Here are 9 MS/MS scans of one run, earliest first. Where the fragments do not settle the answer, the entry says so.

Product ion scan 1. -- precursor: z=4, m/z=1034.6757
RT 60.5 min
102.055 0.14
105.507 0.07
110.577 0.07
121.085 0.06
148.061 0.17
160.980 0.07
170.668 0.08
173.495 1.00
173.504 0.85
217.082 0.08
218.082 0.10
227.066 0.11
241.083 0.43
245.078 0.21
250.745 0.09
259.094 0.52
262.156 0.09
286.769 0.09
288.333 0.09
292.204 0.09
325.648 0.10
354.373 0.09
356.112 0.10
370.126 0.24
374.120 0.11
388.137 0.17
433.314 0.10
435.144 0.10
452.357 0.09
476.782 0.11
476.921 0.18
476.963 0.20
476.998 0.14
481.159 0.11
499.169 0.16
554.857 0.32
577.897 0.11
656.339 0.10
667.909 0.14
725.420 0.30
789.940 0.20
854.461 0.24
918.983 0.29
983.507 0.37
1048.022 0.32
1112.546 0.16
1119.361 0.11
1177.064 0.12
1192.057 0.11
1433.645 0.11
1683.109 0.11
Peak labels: y(1) +E at 148.06 | b(1) +[+304.2071]-K at 433.31 | b(4)^2 +K[+304.2071]NE at 554.86 | b(6)^2 +PE at 667.91 | b(7)^2 +D at 725.42 | b(8)^2 +E at 789.94 | b(9)^2 +E at 854.46 | b(10)^2 +E at 918.98 | b(11)^2 +E at 983.51 | b(12)^2 +E at 1048.02 | b(13)^2 +E at 1112.55 | b(14)^2 +E at 1177.06 | y(2)-18 at 259.09 | y(3)-18 at 374.12 | internal-EEE-18 at 370.13 | internal-EEE at 388.14 | E immonium at 102.06
Proposed sequence: [+304.2071]-KK[+304.2071]NEPEDEEEEEEEEEEEDDEEEEEDEE
ID confidence: 0.90
Other contenders: nothing close
Modified residues: a TMTpro tag on the N-terminus and a TMTpro tag on K2 | Calculated mass: 4134.6701 Da | Error: +0.9 ppm | Backbone bonds with an ion: 12 of 27 | Order taken from the database: K2-E4, P5-E6, E15-E27

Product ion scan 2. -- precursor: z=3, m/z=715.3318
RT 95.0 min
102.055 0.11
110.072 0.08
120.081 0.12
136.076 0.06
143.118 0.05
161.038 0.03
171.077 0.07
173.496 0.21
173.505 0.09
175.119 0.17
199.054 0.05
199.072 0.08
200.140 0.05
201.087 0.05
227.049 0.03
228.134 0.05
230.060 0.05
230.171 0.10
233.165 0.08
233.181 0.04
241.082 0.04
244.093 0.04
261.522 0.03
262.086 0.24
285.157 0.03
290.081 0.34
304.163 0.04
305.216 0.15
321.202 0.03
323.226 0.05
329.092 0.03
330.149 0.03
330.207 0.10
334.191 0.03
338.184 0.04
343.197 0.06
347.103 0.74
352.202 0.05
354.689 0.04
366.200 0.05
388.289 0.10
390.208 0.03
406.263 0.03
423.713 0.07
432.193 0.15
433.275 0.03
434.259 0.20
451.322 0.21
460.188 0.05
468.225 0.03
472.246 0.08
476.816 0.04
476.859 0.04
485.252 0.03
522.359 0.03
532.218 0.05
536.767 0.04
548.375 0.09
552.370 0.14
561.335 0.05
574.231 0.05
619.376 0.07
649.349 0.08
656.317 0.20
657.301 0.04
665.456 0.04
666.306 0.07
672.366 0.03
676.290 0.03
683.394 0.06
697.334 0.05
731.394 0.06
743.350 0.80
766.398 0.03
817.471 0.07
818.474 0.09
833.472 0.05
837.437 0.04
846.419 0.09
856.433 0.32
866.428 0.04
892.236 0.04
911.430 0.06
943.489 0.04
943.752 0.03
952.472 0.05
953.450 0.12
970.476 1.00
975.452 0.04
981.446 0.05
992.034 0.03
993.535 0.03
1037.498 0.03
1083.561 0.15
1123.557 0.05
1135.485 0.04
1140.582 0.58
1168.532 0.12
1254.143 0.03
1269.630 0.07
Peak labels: no assignments
Proposed sequence: unidentified

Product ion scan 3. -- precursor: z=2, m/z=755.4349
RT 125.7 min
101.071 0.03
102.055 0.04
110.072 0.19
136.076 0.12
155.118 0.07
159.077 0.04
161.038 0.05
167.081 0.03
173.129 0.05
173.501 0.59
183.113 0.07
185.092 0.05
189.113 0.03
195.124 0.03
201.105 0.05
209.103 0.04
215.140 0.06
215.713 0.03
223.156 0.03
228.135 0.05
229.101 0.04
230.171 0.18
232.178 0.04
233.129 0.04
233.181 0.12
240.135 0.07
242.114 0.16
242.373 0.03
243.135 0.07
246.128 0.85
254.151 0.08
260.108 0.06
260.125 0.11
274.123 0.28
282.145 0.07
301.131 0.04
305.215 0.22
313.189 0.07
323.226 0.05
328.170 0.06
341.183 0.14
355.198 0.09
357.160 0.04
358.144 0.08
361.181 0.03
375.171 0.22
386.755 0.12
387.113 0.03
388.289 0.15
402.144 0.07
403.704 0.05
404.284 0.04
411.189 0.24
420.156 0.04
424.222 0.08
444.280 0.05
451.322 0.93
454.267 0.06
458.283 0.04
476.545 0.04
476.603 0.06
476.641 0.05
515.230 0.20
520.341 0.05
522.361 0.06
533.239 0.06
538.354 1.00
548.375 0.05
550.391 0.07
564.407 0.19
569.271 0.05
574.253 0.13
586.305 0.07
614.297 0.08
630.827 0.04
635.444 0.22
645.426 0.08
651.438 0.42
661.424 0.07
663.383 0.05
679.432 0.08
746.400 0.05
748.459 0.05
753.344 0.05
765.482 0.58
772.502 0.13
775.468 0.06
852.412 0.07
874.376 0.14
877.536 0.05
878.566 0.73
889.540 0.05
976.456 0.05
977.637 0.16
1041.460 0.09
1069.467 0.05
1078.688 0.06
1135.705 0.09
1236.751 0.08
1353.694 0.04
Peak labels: y(1) +K[+304.2071] at 451.32 | y(2) +S at 538.35 | y(3) +I at 651.44 | y(4) +N at 765.48 | y(5) +L at 878.57 | y(6) +V at 977.64 | y(7) +T at 1078.69 | y(8) +G at 1135.71 | y(9) +T at 1236.75 | b(2) +C[+57.0215]I at 274.12 | b(3) +T at 375.17 | b(5) +GT at 533.24 | y(2)-18 at 520.34 | y(4)-17 at 748.46 | b(3)-18 at 357.16 | b(5)-18 at 515.23 | b(6)-18 at 614.30 | a(2) at 246.13 | internal-TG at 159.08 | internal-IT at 215.14 | internal-LN at 228.14 | internal-TGT-18 at 242.11 | internal-TGT at 260.13 | whole tag at 305.22
Proposed sequence: C[+57.0215]ITGTVLNISK[+304.2071]
ID confidence: 0.99
Other contenders: nothing close
Modified residues: carbamidomethylation on C1 and a TMTpro tag on K11 | Calculated mass: 1508.8557 Da | Error: -0.3 ppm | Backbone bonds with an ion: 9 of 10 | Order taken from the database: C1-I2

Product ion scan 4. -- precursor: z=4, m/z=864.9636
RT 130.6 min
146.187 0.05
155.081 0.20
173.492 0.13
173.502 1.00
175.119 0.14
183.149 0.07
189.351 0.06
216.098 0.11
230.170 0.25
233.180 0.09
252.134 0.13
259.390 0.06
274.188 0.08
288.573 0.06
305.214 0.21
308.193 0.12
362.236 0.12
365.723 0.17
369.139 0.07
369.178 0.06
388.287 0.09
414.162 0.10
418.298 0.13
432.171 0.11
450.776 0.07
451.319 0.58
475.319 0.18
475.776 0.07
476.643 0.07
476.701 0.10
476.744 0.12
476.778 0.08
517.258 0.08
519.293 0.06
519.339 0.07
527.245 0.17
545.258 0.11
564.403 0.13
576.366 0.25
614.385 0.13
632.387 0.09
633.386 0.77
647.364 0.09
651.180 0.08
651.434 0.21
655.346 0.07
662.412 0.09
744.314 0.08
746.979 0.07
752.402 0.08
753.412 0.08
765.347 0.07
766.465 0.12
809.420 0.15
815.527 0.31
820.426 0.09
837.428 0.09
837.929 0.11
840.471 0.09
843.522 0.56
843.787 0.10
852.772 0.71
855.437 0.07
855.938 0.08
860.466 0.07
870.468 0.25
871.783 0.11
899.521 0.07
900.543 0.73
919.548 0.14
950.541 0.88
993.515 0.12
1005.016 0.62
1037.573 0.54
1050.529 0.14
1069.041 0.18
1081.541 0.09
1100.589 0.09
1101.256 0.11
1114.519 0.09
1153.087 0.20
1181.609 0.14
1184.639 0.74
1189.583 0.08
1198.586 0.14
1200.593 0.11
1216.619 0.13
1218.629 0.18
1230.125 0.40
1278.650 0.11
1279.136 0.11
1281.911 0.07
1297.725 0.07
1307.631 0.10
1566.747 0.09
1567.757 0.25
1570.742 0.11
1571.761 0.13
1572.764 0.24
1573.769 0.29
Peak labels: y(1) +R at 175.12 | y(7) at 655.35 | y(8) +P at 752.40 | y(9) +G at 809.42 | y(11) +PS at 993.52 | y(12) +G at 1050.53 | y(15) +GEA at 1307.63 | y(16)^2 +K[+304.2071] at 870.47 | y(19)^2 +PGD at 1005.02 | y(21)^2 +GA at 1069.04 | y(23)^2 +PA at 1153.09 | y(24)^2 +G at 1181.61 | y(25)^2 +P at 1230.13 | y(25)^3 at 820.43 | y(26)^2 +P at 1278.65 | y(26)^3 at 852.77 | y(27)^3 +G at 871.78 | b(1) +[+304.2071]-G at 362.24 | b(2) +L at 475.32 | b(3) +T at 576.37 | b(4) +G at 633.39 | b(6) +PI at 843.52 | b(7) +G at 900.54 | y(12)-17^2 at 517.26 | a(6) at 815.53 | parent-17^4 at 860.47 | internal-GPP at 252.13 | internal-PIGPPG at 519.29 | whole tag at 305.21 | y(8) isotope at 753.41
Proposed sequence: [+304.2071]-GLTGPIGPPGPAGAPGDK[+304.2071]GEAGPSGPPGPTGAR as its M+1 isotope
ID confidence: 0.90
Other contenders: nothing close
Modified residues: a TMTpro tag on the N-terminus and a TMTpro tag on K18 | Calculated mass: 3454.8454 Da | Backbone bonds with an ion: 19 of 32 | Order taken from the database: P5-I6, P11-A12, G13-A14, P15-D17, G19-A21, P23-S24, P27-A32

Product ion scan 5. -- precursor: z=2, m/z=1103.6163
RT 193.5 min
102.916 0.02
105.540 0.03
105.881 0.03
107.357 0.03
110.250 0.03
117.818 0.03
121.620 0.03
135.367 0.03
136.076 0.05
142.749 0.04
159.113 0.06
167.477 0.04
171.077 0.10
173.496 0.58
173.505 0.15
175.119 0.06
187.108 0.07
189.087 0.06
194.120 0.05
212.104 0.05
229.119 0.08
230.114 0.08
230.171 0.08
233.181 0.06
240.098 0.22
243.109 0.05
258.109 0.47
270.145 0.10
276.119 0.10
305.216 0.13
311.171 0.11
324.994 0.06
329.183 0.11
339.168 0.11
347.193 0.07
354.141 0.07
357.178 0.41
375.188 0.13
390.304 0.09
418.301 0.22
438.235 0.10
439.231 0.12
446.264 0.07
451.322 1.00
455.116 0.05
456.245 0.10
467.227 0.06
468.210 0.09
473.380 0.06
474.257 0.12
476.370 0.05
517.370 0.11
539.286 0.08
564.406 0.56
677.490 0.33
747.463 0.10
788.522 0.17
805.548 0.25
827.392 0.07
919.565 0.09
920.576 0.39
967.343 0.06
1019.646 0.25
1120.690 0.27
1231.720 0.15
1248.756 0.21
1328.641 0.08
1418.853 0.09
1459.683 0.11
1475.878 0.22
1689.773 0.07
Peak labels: y(1) +K[+304.2071] at 451.32 | y(2) +I at 564.41 | y(3) +L at 677.49 | y(4) +Q at 805.55 | y(5) +D at 920.58 | y(6) +V at 1019.65 | y(7) +T at 1120.69 | y(8) +Q at 1248.76 | y(10) +GI at 1418.85 | y(11) +G at 1475.88 | b(2) +ST at 189.09 | b(3) +S at 276.12 | b(4) +V at 375.19 | b(5) +V at 474.26 | y(4)-17 at 788.52 | y(8)-17 at 1231.72 | b(2)-18 at 171.08 | b(3)-18 at 258.11 | b(4)-18 at 357.18 | b(5)-18 at 456.25 | b(9)-18 at 827.39 | a(4) at 347.19 | a(5) at 446.26 | internal-SV-28 at 159.11 | internal-SV at 187.11 | internal-QT-18 at 212.10 | internal-VE at 229.12 | internal-QT at 230.11 | internal-QGG at 243.11 | internal-QTV-18 at 311.17 | internal-QTV at 329.18 | whole tag at 305.22
Proposed sequence: STSVVEQGGIQTVDQLIK[+304.2071]
ID confidence: 0.99
Other contenders: nothing close
Modified residues: a TMTpro tag on K18 | Calculated mass: 2205.2177 Da | Error: +0.1 ppm | Backbone bonds with an ion: 14 of 17 | Order taken from the database: S1-T2, E6-Q7, G9-I10

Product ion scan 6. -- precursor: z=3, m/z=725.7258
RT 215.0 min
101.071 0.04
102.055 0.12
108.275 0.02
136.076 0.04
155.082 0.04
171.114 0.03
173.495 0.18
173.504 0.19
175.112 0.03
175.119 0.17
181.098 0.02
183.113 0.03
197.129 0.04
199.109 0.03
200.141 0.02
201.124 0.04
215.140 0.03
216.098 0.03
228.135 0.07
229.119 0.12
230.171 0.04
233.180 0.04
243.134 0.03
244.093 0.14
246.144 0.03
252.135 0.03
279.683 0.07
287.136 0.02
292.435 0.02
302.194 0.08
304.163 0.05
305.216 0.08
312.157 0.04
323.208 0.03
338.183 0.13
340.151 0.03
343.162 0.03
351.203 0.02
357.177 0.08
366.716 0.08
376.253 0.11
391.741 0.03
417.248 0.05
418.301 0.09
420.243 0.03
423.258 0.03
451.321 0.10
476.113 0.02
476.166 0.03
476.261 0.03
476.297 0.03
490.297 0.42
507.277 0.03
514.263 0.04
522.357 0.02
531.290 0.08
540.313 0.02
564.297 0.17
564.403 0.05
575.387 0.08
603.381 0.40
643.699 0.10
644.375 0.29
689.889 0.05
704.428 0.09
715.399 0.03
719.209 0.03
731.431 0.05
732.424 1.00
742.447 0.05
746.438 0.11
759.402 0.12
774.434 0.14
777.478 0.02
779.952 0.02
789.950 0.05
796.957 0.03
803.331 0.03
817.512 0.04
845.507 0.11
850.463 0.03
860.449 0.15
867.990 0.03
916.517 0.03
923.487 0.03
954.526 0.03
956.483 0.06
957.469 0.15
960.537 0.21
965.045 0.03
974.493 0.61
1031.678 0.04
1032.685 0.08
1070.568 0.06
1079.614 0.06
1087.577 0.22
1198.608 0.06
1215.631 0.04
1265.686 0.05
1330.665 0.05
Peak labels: y(1) +R at 175.12 | y(2) +E at 304.16 | y(3) +L at 417.25 | y(4) +N at 531.29 | y(5) +L at 644.38 | y(6) +D at 759.40 | y(7) +T at 860.45 | y(8) +N at 974.49 | y(9) +I at 1087.58 | y(10) +Q at 1215.63 | y(11) +D at 1330.67 | b(1) +[+304.2071]-A at 376.25 | b(2) +N at 490.30 | b(3) +L at 603.38 | b(4) +Q[+0.9840] at 732.42 | b(5) +I at 845.51 | b(6) +D at 960.54 | y(2)-17 at 287.14 | y(4)-17 at 514.26 | y(8)-18 at 956.48 | y(8)-17 at 957.47 | y(10)-17 at 1198.61 | b(4)-17 at 715.40 | a(3) at 575.39 | a(4) at 704.43 | a(5) at 817.51 | internal-NL-28 at 200.14 | internal-ID-28 at 201.12 | internal-LQ[+0.9840]-28 at 215.14 | internal-NT at 216.10 | internal-NL at 228.14 | internal-ID at 229.12 | internal-LQ[+0.9840] at 243.13 | internal-DQ at 244.09 | internal-DLN at 343.16 | internal-NLQ[+0.9840] at 357.18 | Q immonium at 101.07 | E immonium at 102.06 | whole tag at 305.22
Proposed sequence: [+304.2071]-ANLQ[+0.9840]IDQINTDLNLER
ID confidence: 0.99
Other contenders: nothing close
Modified residues: a TMTpro tag on the N-terminus and deamidation on Q4 | Calculated mass: 2174.1504 Da | Error: +2.4 ppm | Backbone bonds with an ion: 15 of 15 | Order taken from the database: none

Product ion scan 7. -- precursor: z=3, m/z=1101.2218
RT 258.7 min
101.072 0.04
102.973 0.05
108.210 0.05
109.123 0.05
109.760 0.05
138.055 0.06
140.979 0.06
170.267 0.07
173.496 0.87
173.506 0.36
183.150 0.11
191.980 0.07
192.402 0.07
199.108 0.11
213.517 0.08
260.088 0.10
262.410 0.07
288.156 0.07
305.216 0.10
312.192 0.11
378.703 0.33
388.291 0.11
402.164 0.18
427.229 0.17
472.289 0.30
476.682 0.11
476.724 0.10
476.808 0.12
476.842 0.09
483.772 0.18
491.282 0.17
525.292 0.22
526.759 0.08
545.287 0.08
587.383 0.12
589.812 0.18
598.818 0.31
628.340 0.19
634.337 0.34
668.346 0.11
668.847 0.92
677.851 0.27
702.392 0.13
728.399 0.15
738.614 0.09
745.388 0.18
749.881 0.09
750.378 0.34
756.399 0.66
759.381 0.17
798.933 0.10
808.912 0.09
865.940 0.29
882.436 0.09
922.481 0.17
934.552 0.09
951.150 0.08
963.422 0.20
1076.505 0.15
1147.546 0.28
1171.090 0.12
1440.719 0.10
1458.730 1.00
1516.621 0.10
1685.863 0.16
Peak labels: y(4) at 472.29 | y(8) at 963.42 | y(9) +L at 1076.51 | y(10) +A at 1147.55 | y(13) +PTI at 1458.73 | y(15) +NL at 1685.86 | b(2) +[+304.2071]-AD at 491.28 | b(3) +H at 628.34 | b(4) +Q at 756.40 | b(4)^2 at 378.70 | b(5)^2 +P at 427.23 | b(6)^2 +L at 483.77 | b(8)^2 +TE at 598.82 | b(9)^2 +A at 634.34 | b(10)^2 +S at 677.85 | b(11)^2 +Y at 759.38 | b(12)^2 +V at 808.91 | b(13)^2 +N at 865.94 | b(14)^2 +L at 922.48 | y(13)-18 at 1440.72 | b(7)-18^2 at 525.29 | b(8)-18^2 at 589.81 | b(10)-18^2 at 668.85 | b(11)-18^2 at 750.38 | a(4) at 728.40 | internal-PT at 199.11 | internal-PLT at 312.19 | Q immonium at 101.07 | whole tag at 305.22
Proposed sequence: [+304.2071]-ADHQPLTEASYVNLPTIALC[+57.0215]N[+0.9840]TDSPLR
ID confidence: 0.90
Other contenders: nothing close
Modified residues: a TMTpro tag on the N-terminus, carbamidomethylation on C20 and deamidation on N21 | Calculated mass: 3300.6621 Da | Error: -5.6 ppm | Backbone bonds with an ion: 16 of 26 | Order taken from the database: A1-D2, T7-E8, P15-I17, C20-D23, S24-R27

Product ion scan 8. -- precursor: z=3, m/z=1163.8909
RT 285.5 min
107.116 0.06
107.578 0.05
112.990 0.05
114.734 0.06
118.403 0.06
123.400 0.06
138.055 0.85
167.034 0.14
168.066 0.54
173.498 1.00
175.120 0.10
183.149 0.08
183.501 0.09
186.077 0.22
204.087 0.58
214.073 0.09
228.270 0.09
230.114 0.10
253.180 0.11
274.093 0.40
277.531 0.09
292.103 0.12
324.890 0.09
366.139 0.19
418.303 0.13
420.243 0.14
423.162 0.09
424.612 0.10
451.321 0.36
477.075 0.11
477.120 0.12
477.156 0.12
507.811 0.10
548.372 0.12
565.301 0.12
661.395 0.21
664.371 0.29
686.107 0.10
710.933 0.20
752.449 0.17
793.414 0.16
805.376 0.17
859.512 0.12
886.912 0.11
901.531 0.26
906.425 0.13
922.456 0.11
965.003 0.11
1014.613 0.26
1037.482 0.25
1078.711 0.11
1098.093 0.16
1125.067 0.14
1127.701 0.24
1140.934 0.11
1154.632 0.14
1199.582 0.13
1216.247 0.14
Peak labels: y(1) +K[+304.2071] at 451.32 | y(12)^2 at 886.91 | b(2) +[+304.2071]-EM at 565.30 | b(3) +V at 664.37 | b(4) +E at 793.41 | b(5) +E at 922.46 | b(6) +D at 1037.48
Proposed sequence: [+304.2071]-EMVEEDVDAALPLPDEDEEDLSEYK[+304.2071] as its M+1 isotope
ID confidence: 0.85
Other contenders: nothing close
Modified residues: a TMTpro tag on the N-terminus and a TMTpro tag on K25 | Calculated mass: 3487.6573 Da | Backbone bonds with an ion: 7 of 24 | Order taken from the database: E1-M2, V7-L13, P14-Y24

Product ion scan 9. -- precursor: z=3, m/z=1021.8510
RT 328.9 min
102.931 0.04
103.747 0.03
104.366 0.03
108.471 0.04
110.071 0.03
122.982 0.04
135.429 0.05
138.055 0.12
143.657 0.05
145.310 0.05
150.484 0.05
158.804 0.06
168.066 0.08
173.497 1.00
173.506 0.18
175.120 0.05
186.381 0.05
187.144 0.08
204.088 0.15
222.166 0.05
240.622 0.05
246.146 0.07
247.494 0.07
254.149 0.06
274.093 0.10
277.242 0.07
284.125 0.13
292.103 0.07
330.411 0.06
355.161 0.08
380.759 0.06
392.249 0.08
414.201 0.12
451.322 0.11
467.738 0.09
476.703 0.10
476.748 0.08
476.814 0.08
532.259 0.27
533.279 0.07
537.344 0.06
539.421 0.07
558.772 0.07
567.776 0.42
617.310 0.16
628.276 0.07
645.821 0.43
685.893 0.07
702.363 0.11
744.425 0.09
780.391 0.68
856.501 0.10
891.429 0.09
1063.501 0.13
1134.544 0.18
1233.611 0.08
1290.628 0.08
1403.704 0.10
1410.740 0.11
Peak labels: y(2) +LN at 246.15 | y(8) at 891.43 | b(1) +[+304.2071]-S at 392.25 | b(4) +LC[+57.0215]D at 780.39 | b(7) +PGE at 1063.50 | b(8) +A at 1134.54 | b(9) +V at 1233.61 | b(10) +G at 1290.63 | b(11) +L at 1403.70 | internal-PGE at 284.13 | internal-PGEA at 355.16 | internal-PSTQ at 414.20
Proposed sequence: [+304.2071]-SLC[+57.0215]DPGEAVGLLAAQSIGEPSTQMTLN
ID confidence: 0.90
Other contenders: nothing close
Modified residues: a TMTpro tag on the N-terminus and carbamidomethylation on C3 | Calculated mass: 3062.5225 Da | Error: +2.8 ppm | Backbone bonds with an ion: 9 of 26 | Order taken from the database: L2-D4, P5-E7, L12-E19, P20-T25, L26-N27

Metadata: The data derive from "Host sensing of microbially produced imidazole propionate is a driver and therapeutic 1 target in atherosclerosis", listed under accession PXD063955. Taxonomy: Mus musculus. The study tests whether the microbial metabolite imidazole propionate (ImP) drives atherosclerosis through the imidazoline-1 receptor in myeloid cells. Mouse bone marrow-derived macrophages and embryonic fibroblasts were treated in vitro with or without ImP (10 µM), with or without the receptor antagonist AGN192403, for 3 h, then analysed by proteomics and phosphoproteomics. Digestion: trypsin. Instrument = Orbitrap Fusion; fragmentation = HCD.